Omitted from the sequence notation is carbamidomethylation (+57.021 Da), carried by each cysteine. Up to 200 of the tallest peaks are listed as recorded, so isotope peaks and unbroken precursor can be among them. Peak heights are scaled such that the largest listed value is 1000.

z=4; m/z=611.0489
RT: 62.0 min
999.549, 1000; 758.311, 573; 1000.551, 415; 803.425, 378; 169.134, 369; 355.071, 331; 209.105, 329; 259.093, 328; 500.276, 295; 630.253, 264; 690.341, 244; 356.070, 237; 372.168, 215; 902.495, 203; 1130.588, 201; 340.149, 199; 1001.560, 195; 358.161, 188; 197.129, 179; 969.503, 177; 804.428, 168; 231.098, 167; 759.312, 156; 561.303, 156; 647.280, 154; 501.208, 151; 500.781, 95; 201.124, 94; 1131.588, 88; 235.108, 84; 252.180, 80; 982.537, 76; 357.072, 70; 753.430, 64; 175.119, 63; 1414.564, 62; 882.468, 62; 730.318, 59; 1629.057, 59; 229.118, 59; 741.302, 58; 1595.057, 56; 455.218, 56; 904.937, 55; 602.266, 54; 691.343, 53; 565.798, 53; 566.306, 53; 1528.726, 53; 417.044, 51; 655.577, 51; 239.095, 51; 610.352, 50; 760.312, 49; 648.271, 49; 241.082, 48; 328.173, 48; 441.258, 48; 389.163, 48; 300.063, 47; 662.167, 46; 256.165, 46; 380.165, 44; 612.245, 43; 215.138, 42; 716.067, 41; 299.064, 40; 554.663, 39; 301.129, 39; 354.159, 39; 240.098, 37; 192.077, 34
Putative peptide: AHYEEQPVEEVMPVLEEKER 99%
Formula: C106H165N27O37S; Precursor error: +3.5 ppm; Share of listed intensity explained: 73%; Bonds covered: 12 of 19; Protein's organism: Homo sapiens; Measured neutral mass: 2440.166 Da; Order not fixed by the main ion series: A1-H2, P7-V11, E17-E19
Assignments:
999.549: y8
758.311: b6
1000.551: y8 iso1
803.425: y6
169.134: internal-PV-CO
209.105: b2
259.093: internal-EE
500.276: y8++
630.253: b5
690.341: y5
372.168: b3
902.495: y7
1130.588: y9
340.149: internal-VEE-H2O
1001.560: y8 iso2
358.161: internal-VEE
197.129: internal-PV
804.428: y6 iso1
231.098: internal-EE-CO
759.312: b6 iso1
561.303: y4
501.208: b4
500.781: y8++ iso1
201.124: internal-VE-CO
1131.588: y9 iso1
175.119: y1
730.318: a6
229.118: internal-VE
691.343: y5 iso1
565.798: y9++
760.312: b6 iso2
241.082: internal-EE-H2O
301.129: internal-HY
354.159: b3-H2O

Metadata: organism=Homo sapiens. Sample details: material: cultured colon cancer cells; method: Q Exactive LC-MS/MS. Fragmentation was done with HCD.